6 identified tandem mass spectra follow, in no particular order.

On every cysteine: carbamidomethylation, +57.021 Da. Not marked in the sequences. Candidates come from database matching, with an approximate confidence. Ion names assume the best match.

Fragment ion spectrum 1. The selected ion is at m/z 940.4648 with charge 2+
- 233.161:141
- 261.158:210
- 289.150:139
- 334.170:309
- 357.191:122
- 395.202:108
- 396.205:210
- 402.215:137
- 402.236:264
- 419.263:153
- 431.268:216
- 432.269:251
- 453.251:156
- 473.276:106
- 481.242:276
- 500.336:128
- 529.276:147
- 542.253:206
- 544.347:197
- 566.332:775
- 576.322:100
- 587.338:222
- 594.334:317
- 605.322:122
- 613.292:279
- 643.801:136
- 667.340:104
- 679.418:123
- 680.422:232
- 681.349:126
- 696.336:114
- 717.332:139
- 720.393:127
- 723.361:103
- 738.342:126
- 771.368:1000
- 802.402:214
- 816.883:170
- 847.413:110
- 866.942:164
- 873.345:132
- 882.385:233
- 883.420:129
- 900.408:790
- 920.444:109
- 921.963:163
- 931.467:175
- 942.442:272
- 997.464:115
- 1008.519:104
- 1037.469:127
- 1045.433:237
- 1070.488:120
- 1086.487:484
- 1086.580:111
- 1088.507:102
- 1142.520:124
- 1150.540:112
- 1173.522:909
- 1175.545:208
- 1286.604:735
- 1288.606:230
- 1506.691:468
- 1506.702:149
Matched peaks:
542.25 y4+
613.29 y5+ +A
771.37 y7+ +GT
900.41 y8+ +E
1086.49 y9+ +W
1173.52 y10+ +S
1286.60 y11+ +L
643.80 y11++
1506.69 y13+ +GY
866.94 y15++ +LL
261.16 b2+ +FL
431.27 b4+ +LG
594.33 b5+ +Y
395.20 y3-H2O+
696.34 y6-H2O+
882.39 y8-H2O+
576.32 b5-H2O+
233.16 a2+
566.33 a5+
931.47 p-H2O++
Proposed peptide: FLLGYLSWEGTAEEHK, confident
Molecular formula: C88H126N20O26; Organism: Homo sapiens

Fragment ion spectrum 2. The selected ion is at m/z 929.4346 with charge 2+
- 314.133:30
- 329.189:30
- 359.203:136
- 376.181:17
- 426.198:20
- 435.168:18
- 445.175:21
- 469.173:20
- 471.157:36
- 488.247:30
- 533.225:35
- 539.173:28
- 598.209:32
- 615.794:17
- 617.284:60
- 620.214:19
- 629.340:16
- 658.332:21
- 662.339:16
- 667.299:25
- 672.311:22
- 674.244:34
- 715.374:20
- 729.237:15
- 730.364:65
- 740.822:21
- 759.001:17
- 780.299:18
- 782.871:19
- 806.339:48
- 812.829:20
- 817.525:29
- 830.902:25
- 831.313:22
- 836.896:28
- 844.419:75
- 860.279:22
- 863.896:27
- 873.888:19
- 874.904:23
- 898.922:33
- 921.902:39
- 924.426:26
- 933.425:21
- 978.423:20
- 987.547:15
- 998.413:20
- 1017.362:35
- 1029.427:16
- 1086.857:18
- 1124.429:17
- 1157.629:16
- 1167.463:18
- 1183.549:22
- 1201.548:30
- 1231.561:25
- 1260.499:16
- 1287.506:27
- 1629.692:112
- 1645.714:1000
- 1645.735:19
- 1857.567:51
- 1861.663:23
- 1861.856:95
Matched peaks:
359.20 y3+ +PSR
488.25 y4+ +E
617.28 y5+ +E
730.36 y6+ +L
844.42 y7+ +N
1201.55 y10+ +NDQ
1645.71 y14+
1183.55 y10-H2O+
863.90 y15-H2O++
314.13 internal PTD
445.18 internal PTDM
674.24 internal PTDMND
Proposed peptide: IVPTDMNDQNLEEPSR, fairly confident
Molecular formula: C76H124N22O30S; Organism: Homo sapiens

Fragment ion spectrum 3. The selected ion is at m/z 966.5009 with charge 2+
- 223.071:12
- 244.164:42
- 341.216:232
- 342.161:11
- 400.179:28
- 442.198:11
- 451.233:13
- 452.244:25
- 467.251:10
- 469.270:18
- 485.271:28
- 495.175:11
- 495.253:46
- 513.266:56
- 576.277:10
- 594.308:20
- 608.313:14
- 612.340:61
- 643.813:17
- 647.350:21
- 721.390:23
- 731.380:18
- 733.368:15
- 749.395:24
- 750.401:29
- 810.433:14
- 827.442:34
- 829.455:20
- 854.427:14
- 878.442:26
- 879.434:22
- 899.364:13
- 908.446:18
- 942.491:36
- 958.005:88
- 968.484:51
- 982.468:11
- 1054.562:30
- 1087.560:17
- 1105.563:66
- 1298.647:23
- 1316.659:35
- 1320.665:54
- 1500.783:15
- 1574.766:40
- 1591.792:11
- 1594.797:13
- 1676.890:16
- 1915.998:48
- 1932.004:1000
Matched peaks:
244.16 y2+ +PK
341.22 y3+ +P
469.27 y4+ +Q
827.44 y7+ +PNF
1054.56 y9+ +LN
1320.67 y11+ +HE
810.43 y14++ +SIV
1676.89 y15+ +G
400.18 b5+
513.27 b6+ +I
612.34 b7+ +V
749.40 b8+ +H
878.44 b9+ +E
1105.56 b11+ +LN
1316.66 b13+ +PN
1591.79 b15+ +FQ
452.24 y4-NH3+
495.25 b6-H2O+
731.38 b8-H2O+
1087.56 b11-H2O+
1298.65 b13-H2O+
1574.77 b15-NH3+
485.27 a6+
958.01 p-NH3++
1932.00 p+
Proposed peptide: SPAGSIVHELNPNFQPPK, confident
Molecular formula: C87H134N24O26; Organism: Homo sapiens

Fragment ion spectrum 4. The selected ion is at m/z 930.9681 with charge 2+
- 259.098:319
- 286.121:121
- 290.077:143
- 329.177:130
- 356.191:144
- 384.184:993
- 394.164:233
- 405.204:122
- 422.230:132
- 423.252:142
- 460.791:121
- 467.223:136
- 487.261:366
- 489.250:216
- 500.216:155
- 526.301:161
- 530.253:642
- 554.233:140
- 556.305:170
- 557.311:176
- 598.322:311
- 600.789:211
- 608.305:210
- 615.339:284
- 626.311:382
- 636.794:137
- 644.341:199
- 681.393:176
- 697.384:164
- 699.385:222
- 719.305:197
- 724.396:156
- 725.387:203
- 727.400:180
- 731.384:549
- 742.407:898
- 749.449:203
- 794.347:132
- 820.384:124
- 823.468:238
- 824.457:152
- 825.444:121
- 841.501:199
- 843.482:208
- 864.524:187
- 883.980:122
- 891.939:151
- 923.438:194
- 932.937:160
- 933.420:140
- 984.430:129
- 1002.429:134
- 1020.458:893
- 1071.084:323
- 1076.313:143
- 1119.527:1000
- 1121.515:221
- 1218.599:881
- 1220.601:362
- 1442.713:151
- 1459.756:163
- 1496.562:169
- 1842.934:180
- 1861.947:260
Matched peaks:
487.26 y4+
731.38 y6+ +ML
1020.46 y8+ +CE
1119.53 y9+ +V
1218.60 y10+ +V
530.25 b5+
742.41 b7+ +IV
600.79 y10-H2O++
1442.71 y12-NH3+
384.18 b4-H2O+
626.31 b6-NH3+
724.40 b7-H2O+
725.39 b7-NH3+
823.47 b8-H2O+
824.46 b8-NH3+
Proposed peptide: SNTVQIVVCEMLSQPR, fairly confident
Molecular formula: C77H133N23O26S2; Organism: Homo sapiens

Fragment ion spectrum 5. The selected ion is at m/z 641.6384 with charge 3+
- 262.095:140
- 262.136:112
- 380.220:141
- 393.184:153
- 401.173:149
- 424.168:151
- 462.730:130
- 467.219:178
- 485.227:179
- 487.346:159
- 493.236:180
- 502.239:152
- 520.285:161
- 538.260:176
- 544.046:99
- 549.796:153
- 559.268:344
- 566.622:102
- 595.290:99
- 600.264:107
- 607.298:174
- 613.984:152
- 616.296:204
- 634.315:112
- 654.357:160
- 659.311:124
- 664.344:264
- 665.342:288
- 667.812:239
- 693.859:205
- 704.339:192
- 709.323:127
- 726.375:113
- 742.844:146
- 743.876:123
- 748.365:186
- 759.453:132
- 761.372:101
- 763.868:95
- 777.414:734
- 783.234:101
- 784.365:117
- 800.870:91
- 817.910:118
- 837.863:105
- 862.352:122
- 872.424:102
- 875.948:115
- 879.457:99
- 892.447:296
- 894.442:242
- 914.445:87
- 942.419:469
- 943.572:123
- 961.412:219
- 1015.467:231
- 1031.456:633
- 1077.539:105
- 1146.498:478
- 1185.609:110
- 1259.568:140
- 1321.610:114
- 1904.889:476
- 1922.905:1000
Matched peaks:
262.14 y2+ +DK
393.18 y3+ +M
664.34 y6+ +ASL
777.41 y7+ +L
892.45 y8+ +D
424.17 b6++
1031.46 b8+ +LA
1146.50 b9+ +D
1259.57 b10+ +L
709.32 b12++ +AS
942.42 b7-H2O+
1922.91 p+
Proposed peptide: EKEHYCLADLASLMDK, fairly confident
Molecular formula: C82H131N21O28S2; Organism: Homo sapiens

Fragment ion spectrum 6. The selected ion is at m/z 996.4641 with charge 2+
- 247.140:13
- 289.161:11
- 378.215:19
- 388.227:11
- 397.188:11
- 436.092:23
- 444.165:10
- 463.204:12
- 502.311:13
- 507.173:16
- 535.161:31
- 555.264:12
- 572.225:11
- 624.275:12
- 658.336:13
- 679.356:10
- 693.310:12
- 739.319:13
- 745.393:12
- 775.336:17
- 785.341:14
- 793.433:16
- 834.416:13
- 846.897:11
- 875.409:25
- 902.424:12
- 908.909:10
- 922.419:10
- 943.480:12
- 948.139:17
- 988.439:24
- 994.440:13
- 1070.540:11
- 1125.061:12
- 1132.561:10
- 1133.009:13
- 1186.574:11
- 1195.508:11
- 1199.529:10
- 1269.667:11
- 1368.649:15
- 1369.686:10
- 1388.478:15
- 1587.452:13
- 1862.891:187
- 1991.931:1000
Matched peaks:
289.16 y2+ +NR
388.23 y3+ +V
793.43 y6+ +YEI
1070.54 y8+ +YN
1368.65 y11+ +NPS
875.41 y14++ +YMS
624.28 b5+
922.42 b8+ +NPS
1199.53 b10+ +YN
378.22 a3+
Proposed peptide: KNYMSNPSYNYEIVNR, fairly confident
Molecular formula: C87H130N24O28S; Organism: Homo sapiens

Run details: Sample origin: Homo sapiens. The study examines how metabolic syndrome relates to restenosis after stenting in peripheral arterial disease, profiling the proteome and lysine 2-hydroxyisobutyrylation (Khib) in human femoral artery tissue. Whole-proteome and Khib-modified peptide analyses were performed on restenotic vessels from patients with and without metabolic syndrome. Digested with trypsin. Tandem mass spectra were obtained on timsTOF Pro. The software merged each recognised isotope cluster into one peak at charge 1.